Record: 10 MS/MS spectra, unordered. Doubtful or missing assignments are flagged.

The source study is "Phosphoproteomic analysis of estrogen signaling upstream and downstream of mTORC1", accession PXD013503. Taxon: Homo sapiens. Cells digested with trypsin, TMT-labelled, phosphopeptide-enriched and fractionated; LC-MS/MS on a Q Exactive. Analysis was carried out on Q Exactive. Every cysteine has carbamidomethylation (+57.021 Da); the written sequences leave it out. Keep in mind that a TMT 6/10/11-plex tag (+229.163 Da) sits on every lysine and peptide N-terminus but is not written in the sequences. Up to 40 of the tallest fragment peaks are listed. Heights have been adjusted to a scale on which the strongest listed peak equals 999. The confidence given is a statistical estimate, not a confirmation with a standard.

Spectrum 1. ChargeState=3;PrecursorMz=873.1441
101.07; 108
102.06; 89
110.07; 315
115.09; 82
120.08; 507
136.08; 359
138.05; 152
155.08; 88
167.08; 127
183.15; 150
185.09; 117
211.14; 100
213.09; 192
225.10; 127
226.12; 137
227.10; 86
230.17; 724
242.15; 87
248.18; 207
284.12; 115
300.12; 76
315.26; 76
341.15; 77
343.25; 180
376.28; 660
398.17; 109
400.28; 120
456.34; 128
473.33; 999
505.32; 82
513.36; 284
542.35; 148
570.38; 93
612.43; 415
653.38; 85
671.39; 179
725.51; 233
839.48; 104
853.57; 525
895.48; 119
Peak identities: nothing assigned
ID: unassigned

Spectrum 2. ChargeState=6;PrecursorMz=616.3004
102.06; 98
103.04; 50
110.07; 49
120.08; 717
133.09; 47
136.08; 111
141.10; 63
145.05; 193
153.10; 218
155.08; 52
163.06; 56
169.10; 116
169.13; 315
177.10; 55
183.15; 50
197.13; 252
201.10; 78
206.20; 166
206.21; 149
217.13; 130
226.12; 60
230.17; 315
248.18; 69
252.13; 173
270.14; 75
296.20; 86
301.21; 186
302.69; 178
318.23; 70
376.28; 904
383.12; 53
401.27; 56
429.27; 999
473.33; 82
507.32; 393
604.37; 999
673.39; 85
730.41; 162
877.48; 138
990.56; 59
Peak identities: nothing assigned
ID: none found

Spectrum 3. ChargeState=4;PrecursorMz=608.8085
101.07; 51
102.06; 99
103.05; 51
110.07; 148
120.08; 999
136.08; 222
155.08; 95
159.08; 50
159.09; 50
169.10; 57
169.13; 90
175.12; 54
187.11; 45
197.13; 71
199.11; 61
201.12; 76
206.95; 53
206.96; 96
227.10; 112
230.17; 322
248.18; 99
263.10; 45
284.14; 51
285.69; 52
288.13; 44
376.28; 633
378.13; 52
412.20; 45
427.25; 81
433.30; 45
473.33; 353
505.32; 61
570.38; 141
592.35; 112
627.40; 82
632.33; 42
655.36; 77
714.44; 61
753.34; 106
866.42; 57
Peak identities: nothing assigned
ID: unknown

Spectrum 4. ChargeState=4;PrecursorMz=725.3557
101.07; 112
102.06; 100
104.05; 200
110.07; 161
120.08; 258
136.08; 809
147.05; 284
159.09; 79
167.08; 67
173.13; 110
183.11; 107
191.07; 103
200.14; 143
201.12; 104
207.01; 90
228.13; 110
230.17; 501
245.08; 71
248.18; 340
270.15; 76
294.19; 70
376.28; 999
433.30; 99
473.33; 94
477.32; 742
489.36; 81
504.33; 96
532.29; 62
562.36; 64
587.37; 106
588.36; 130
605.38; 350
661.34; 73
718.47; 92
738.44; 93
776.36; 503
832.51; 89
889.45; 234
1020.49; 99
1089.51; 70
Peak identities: nothing assigned
ID: unidentified

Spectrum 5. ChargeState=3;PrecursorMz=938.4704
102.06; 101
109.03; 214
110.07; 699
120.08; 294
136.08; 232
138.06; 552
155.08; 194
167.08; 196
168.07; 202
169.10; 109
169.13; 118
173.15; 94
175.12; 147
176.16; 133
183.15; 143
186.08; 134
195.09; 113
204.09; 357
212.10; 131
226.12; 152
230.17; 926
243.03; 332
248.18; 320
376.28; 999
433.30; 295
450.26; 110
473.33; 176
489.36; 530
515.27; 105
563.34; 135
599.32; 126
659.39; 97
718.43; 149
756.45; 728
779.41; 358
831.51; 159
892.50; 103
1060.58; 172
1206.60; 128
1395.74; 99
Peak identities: nothing assigned
ID: unassigned

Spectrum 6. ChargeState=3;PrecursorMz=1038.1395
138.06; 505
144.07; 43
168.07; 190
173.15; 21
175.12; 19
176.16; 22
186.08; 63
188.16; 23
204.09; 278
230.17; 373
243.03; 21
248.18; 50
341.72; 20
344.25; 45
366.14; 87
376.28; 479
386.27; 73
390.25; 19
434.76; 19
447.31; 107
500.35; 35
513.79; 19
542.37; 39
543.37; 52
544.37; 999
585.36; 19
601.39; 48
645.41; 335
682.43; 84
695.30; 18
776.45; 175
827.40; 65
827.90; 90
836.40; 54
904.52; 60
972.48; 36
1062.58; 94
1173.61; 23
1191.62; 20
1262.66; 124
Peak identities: nothing assigned
ID: unknown

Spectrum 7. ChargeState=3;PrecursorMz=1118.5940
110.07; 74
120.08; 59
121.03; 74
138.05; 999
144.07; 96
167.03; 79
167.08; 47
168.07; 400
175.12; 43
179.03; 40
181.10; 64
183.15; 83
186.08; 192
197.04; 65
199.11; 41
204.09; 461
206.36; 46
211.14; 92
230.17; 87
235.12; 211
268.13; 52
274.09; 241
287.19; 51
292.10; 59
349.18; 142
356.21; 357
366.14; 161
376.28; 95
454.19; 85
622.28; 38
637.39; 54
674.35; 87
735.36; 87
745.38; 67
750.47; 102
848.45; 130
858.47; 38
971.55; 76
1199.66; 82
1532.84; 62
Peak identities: nothing assigned
ID: no reliable match

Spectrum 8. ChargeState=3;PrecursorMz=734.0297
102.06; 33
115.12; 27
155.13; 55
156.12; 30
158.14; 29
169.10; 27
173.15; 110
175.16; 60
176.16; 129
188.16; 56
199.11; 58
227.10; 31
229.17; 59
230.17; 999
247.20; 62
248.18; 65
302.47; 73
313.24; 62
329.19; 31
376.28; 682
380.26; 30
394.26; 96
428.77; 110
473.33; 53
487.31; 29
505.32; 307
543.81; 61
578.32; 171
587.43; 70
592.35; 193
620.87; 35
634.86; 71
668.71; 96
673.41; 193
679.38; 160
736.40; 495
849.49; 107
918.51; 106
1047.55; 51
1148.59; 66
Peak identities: 376.28 y(1) +K | 505.32 y(2) +E | 592.35 y(3) +S | 679.38 y(4) +S | 736.40 y(5) +G | 849.49 y(6) +I | 587.43 b(1) +K | 394.26 b(3)(2+) +AE | 487.31 y(2)-H2O | 918.51 y(7)-H3PO4 | 1047.55 y(8)-H3PO4 | 1148.59 y(9)-H3PO4 | 428.77 b(4)-H3PO4(2+) | 543.81 b(6)-H3PO4(2+) | 102.06 imm. E | 230.17 cleaved tag
ID: KAES(ph)TES(ph)IGSSEK
Confidence in the match: secure, 98%

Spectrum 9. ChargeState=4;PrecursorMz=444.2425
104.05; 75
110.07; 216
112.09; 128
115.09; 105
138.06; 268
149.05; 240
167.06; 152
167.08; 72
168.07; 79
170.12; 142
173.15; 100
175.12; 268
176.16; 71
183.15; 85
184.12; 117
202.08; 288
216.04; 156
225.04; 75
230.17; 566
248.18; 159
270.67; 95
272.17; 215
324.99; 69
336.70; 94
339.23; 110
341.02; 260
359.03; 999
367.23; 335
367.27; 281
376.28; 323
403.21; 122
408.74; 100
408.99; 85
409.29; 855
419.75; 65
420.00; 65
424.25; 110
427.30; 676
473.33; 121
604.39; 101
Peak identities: nothing assigned
ID: no reliable match

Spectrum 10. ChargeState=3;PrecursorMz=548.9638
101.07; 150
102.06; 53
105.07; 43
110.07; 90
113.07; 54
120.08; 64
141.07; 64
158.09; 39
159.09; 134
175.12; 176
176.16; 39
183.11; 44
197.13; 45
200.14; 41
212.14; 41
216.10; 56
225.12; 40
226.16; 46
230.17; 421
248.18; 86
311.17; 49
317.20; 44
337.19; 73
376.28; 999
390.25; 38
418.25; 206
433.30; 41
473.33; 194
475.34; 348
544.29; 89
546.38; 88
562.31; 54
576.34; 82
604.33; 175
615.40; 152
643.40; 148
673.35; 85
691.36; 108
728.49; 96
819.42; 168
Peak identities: 376.28 y(1) +K | 475.34 y(2) +V | 546.38 y(3) +A | 317.20 b(1) +S | 418.25 b(2) +T | 604.33 b(3) +W | 691.36 b(4) +S | 819.42 b(5) +Q | 615.40 y(4)-H3PO4 | 728.49 y(5)-H3PO4 | 673.35 b(4)-H2O | 390.25 a(2) | 576.34 a(3) | 216.10 int(SQ) | 101.07 imm. Q | 159.09 imm. W | 230.17 cleaved tag
ID: STWSQLS(ph)AVK
Confidence in the match: secure, 99%